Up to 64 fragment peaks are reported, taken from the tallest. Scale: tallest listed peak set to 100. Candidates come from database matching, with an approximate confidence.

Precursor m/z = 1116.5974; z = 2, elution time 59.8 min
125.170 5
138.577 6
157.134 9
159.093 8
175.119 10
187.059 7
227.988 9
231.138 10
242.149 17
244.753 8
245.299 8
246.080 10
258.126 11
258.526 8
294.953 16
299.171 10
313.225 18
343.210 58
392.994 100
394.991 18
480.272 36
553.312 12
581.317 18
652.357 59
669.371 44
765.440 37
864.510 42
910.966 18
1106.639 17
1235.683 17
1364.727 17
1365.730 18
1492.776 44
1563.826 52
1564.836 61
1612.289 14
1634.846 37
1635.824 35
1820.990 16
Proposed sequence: AIGVAWAAQEELEVIATHPAR
How sure: confident
Other possibilities: none
Mods: none
Elemental formula: C100H158N28O30
Share of listed intensity explained: 67%
Cleavages seen: 15 of 20
Taxon: Homo sapiens
Peak annotations: a2+ (157.134); imm(W) (159.093); y1+ (175.119); b3+ (242.149); AW internal (258.126); y3+ (343.210); y4+ (480.272); y5+ (581.317); y6+ (652.357); b7+ (669.371); y7+ (765.440); y8+ (864.510); y16++ (910.966); y10+ (1106.639); y11+ (1235.683); y12+ (1364.727); y12+ isotope (1365.730); y13+ (1492.776); y14+ (1563.826); y14+ isotope (1564.836); y15+ (1634.846)

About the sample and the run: In terms of species, the sample is from Homo sapiens. Ion dissociation was performed by HCD.